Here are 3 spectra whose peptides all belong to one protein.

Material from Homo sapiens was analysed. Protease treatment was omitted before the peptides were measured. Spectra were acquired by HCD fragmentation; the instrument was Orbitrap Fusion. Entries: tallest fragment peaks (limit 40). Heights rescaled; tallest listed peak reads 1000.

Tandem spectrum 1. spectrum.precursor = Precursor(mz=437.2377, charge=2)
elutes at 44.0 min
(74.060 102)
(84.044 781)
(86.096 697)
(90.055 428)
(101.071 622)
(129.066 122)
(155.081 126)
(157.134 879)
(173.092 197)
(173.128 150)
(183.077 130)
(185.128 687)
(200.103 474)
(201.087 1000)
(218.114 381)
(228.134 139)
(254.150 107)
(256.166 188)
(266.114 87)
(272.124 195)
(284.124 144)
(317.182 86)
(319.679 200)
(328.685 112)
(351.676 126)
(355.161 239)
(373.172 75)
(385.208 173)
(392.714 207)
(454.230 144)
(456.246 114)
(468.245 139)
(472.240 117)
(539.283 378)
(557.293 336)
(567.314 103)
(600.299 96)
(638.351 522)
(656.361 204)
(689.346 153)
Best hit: ALAEATVQA, 99%
Fragment assignments: 201.087 is y2-17; 157.134 is a2; 84.044 is Imm-E-18; 86.096 is Imm-L/I; 185.128 is b2; 101.071 is Imm-Q; 638.351 is b7-18; 200.103 is y2-18; 90.055 is y1; 218.114 is y2; 539.283 is b6-18; 557.293 is b6; 656.361 is b7; 173.092 is internal-AT; 272.124 is internal-AEA; 256.166 is b3; 385.208 is b4; 689.346 is y7; 228.134 is internal-VQ; 155.081 is internal-AT-18; 472.240 is y5-17; 456.246 is b5; 74.060 is Imm-T; 600.299 is y6-18; 317.182 is y3; 373.172 is internal-AEAT

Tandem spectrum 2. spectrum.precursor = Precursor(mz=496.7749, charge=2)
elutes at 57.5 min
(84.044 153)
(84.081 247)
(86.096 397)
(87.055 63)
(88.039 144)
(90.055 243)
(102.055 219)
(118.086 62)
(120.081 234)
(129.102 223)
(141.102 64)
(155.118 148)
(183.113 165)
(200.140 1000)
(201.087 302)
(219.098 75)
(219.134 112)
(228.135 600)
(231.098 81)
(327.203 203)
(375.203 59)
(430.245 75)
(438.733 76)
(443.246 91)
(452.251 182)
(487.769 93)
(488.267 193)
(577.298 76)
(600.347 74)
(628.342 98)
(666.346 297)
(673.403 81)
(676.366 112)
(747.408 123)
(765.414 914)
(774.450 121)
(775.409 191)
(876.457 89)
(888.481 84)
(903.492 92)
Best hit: NLVKAFTEA, 99%
Fragment assignments: 200.140 is a2; 765.414 is y7; 228.135 is b2; 86.096 is Imm-L/I; 201.087 is y2-18; 666.346 is y6; 84.081 is Imm-K-17; 90.055 is y1; 120.081 is Imm-F; 102.055 is Imm-E; 327.203 is b3; 452.251 is b8^2; 84.044 is Imm-E-18; 747.408 is y7-18; 774.450 is b7; 487.769 is precursor-18^2; 903.492 is b8; 443.246 is b8-18^2; 673.403 is b6; 231.098 is internal-TE; 219.098 is y2; 87.055 is a1

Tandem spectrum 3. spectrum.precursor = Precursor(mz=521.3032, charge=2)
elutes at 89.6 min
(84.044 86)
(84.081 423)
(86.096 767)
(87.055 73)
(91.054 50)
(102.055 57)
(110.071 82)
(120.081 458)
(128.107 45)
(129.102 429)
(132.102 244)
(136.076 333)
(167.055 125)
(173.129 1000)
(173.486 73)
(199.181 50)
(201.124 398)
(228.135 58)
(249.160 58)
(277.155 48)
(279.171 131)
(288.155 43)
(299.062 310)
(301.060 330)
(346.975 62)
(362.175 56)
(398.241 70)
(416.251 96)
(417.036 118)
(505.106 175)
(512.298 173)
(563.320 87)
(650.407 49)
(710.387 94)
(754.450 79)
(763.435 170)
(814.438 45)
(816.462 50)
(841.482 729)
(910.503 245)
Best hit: SLSSKLFFI, 98%
Fragment assignments: 173.129 is a2; 86.096 is Imm-L/I; 841.482 is y7; 120.081 is Imm-F; 84.081 is Imm-K-17; 201.124 is b2; 910.503 is b8; 132.102 is y1; 512.298 is precursor-18^2; 763.435 is b7; 279.171 is y2; 416.251 is internal-LSSK; 754.450 is y6; 288.155 is b3

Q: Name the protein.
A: Intermembrane lipid transfer protein VPS13A (VPS13A, Q96RL7).